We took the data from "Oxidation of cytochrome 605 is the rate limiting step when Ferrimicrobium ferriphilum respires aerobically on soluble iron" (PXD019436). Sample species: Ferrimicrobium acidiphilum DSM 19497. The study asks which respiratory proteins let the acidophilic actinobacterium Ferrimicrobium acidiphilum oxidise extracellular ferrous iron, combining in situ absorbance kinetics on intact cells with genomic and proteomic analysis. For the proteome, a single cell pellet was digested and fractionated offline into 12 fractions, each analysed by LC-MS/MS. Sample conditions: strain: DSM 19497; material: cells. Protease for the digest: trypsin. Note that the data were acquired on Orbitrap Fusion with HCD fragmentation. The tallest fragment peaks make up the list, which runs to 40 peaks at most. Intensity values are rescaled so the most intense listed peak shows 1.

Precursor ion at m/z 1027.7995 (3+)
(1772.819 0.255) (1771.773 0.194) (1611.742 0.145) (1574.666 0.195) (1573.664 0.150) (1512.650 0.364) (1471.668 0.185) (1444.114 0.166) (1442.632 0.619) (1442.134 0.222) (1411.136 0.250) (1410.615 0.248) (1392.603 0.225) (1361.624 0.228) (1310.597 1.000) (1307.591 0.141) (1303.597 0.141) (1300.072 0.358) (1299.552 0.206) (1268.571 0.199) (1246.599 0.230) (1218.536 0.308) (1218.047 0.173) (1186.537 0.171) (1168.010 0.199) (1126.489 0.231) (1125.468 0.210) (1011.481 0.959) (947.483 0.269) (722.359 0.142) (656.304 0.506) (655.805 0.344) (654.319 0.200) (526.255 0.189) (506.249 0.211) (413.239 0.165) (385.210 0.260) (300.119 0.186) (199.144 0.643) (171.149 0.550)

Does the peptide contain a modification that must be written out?
Yes; oxidation on M10 and oxidation on M21.

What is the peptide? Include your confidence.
{"VVVDAYTGAM(ox)HFYVSDPSDPM(ox)IQSYEK": "high, 99%"}

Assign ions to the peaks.
a2 171.149; b2 199.144; int. SDP 300.119; int. VVDA 385.210; b4 413.239; y8^2+ 506.249; y4 526.255; y5 654.319; y11^2+ 655.805; y11^2+ M+1 656.304; y8-CH4SO 947.483; y8 1011.481; y9 1126.489; y21^2+ 1218.047; y11-CH4SO 1246.599; y22^2+ 1299.552; b12 1307.591; y11 1310.597; y12-CH4SO 1361.624; y24^2+ 1392.603; y25^2+ 1442.134; y25^2+ M+1 1442.632; y13 1512.650; y14 1611.742; b16 1771.773

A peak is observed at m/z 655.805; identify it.
m/z 655.805 corresponds to y11^2+, i.e. the last 11 residues (PSDPMIQSYEK), charge 2+.

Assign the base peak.
What appears at m/z 1310.597 is y11, namely the last 11 residues (PSDPMIQSYEK), charge 1+.

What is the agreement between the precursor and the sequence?
Calculated m/z 1027.8001 implies an error of -0.5 ppm.